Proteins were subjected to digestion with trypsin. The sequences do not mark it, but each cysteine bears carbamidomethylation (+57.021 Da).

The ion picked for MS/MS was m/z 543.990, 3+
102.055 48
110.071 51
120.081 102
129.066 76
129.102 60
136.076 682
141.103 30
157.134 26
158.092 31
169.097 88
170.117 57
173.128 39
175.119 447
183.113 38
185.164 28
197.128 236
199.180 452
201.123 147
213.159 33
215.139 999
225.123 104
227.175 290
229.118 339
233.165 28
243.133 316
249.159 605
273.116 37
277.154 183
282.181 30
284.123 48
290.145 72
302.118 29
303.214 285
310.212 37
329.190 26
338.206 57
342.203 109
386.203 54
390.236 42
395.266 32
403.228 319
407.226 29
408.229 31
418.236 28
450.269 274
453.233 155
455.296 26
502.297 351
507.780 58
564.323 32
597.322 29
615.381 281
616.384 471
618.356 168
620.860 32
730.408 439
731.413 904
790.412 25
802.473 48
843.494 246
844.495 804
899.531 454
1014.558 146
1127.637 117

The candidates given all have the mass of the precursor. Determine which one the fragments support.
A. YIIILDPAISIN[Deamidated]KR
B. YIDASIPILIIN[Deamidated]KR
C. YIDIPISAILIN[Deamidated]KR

Answer: A
For the b and y ions, the match counts are 14 for A, 4 for B and 4 for C.

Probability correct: 99%
Annotation: 175.119 y1 +R, 303.214 y2 +K, 418.236 y3 +N[Deamidated], 618.356 y5 +SI, 802.473 y7 +AI, 450.269 y8 2+ +P, 1014.558 y9 +D, 507.780 y9 2+, 1127.637 y10 +L, 564.323 y10 2+, 620.860 y11 2+ +I, 277.154 b2 +YI, 390.236 b3 +I, 899.531 b8, 158.092 y1-NH3, 249.159 a2, 282.181 PAI internal, 284.123 DPA internal, 342.203 ILD internal, 597.322 PAISIN[Deamidated] internal, 136.076 imm Y